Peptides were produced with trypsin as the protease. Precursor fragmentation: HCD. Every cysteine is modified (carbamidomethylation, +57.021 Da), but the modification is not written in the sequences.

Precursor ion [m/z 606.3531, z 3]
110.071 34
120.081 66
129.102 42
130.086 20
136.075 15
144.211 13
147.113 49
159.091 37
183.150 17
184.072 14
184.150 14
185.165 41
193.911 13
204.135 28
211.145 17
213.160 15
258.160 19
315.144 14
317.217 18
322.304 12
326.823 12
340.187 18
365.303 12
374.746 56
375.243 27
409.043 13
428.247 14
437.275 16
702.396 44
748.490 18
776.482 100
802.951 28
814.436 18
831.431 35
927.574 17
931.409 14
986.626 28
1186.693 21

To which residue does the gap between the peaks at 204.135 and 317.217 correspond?
A residue mass of 113.084, that of leucine or isoleucine (L/I), matches the observed gap of 113.082.

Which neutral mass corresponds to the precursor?
Mass (neutral) 1816.037 Da, computed as (m/z − 1.00728) × 3.

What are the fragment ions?
147.113 y1 | 204.135 y2 | 317.217 y3 | 702.396 y6 | 831.431 y7 | 802.951 y13^2 | 213.160 b2 | 776.482 b6 | 437.275 b7^2 | 986.626 b8 | 1186.693 b10 | 129.102 y1-H2O | 130.086 y1-NH3 | 428.247 y4-NH3 | 185.165 a2 | 748.490 a6 | 183.150 int. PL-CO | 211.145 int. PL | 315.144 int. WQ | 340.187 int. PLE | 120.081 imm. F | 159.091 imm. W

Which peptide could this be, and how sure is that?
* IVIRFFPLEAWQIGK: 99%

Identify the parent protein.
D-dopachrome decarboxylase (Ddt, O35215, Mus musculus), residues 96 to 110 (shared; other genes: 1).

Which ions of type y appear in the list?
y1, y2, y3, y6, y7 and y13.

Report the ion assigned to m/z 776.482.
Ion: b6. m/z: 776.482. Corresponds to the first 6 residues (IVIRFF), charge 1+.